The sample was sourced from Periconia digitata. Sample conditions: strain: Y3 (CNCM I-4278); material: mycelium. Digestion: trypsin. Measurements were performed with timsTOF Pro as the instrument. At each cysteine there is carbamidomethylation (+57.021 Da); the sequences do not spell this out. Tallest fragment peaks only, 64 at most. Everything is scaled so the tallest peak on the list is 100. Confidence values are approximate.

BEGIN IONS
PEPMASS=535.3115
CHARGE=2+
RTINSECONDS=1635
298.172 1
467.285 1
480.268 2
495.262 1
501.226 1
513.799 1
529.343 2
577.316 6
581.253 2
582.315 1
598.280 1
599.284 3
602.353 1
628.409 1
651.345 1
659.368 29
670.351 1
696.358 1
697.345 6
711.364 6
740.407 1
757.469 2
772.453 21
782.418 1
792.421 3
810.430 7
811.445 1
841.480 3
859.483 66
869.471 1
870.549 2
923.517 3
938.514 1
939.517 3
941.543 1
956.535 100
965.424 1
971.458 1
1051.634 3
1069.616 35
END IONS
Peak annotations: 298.172 = b(3); 582.315 = b(6); 598.280 = int(PSIGNE); 602.353 = y(5); 659.368 = y(6); 711.364 = b(7); 772.453 = y(7); 792.421 = b(8)-H2O; 810.430 = b(8); 841.480 = y(8)-H2O; 859.483 = y(8); 923.517 = b(9); 938.514 = y(9)-H2O; 939.517 = y(9)-NH3; 956.535 = y(9); 1069.616 = precursor
Call: LPSIGNEVLK (confidence 99%)
Modified residues: none
Formula: C48H84N12O15
Precursor mass error: -8.8 ppm
Backbone bonds with an ion: 9 of 9
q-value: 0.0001
Protein: Prohibitin (PDIGIT_LOCUS14069, A0A9W4UQ39)
Species: Periconia digitata
Order not fixed by the main ion series: none